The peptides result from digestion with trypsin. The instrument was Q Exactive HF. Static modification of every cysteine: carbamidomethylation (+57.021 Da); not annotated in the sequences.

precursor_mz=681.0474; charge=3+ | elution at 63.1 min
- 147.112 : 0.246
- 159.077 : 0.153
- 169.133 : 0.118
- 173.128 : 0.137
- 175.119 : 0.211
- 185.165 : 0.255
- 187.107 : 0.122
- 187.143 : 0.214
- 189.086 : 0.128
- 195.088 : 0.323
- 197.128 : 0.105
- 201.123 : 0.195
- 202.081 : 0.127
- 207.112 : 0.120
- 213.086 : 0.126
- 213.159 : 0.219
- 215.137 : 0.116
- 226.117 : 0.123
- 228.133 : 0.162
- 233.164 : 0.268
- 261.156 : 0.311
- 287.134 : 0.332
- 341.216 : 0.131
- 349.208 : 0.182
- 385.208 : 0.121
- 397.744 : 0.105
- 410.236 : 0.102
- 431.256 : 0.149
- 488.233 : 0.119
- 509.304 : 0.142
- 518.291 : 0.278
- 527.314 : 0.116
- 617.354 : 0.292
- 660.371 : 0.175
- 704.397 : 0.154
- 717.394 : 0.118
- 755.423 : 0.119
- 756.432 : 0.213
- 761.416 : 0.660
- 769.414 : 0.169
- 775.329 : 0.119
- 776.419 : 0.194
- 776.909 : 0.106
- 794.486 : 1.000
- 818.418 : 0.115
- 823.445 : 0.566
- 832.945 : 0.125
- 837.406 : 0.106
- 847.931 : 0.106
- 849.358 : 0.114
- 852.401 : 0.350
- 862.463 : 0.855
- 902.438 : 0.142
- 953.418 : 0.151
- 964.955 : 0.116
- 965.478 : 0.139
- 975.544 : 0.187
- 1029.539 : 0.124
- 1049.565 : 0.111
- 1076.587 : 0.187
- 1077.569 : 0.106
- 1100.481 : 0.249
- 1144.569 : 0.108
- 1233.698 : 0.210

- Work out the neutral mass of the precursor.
  2040.120 Da; that is (m/z − 1.00728) times 3.

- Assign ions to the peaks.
  147.112 is y1; 261.156 is y2; 431.256 is y4; 518.291 is y5; 617.354 is y6; 704.397 is y7; 761.416 is y8; 862.463 is y9; 975.544 is y10; 1076.587 is y11; 213.159 is b2; 341.216 is b3; 527.314 is b5; 769.414 is b8; 410.236 is b4-H2O; 509.304 is b5-H2O; 1049.565 is b11-NH3; 185.165 is a2

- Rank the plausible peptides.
  1. IVQSVANGPVTITGSVSGLNK, very high, 99%

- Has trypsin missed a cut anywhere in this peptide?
  None present.